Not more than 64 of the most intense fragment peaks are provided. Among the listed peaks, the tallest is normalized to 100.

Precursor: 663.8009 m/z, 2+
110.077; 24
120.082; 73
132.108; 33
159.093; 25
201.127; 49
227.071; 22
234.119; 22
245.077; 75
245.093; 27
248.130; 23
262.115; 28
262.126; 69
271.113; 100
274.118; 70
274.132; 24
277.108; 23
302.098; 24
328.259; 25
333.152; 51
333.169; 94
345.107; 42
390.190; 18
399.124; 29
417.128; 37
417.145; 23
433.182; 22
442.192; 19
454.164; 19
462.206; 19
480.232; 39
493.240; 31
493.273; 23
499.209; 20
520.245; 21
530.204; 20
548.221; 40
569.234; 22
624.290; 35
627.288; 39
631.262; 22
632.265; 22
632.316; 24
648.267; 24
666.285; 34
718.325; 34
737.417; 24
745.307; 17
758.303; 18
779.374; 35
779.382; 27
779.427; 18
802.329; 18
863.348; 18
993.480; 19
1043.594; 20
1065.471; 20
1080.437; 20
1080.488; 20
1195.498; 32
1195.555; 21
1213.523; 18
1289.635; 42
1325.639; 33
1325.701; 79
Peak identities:
- 120.082: Imm-F
- 234.119: a(2)
- 245.093: b(2)-NH3
- 262.115: b(2)
- 302.098: internal-GDE
- 333.152: b(3)
- 417.128: internal-GDED
- 462.206: b(4)-H2O
- 480.232: b(4)
- 530.204: y(5)-H2O
- 548.221: y(5)
- 648.267: b(6)-H2O
- 666.285: b(6)
- 718.325: y(7)
- 779.374: b(7)
- 1065.471: y(10)
- 1080.488: b(10)
- 1195.498: b(11)
Peptide matches:
#1 NFAFEGIGDEDL, confident
Chemical formula: C59H83N13O22
Monoisotopic mass: 1325.5776 Da
Error: +7.3 ppm
Backbone bonds with an ion: 8 of 11
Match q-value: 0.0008
Measured neutral mass: 1325.587 Da

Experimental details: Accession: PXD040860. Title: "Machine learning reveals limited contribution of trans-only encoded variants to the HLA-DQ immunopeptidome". organism=Homo sapiens. Recorded for this sample: run type: fraction series; strain: IHW09063; material: HLA-homozygous B lymphoblastoid cells; medium: RPMI with 15% fetal bovine serum and sodium pyruvate; extract: HLA-DQ-bound peptides (SPVL3 antibody affinity eluate); fraction: RP-HPLC fraction 25. Keep in mind that nobody digested this sample with a protease before measuring it. These spectra were measured on TripleTOF 5600.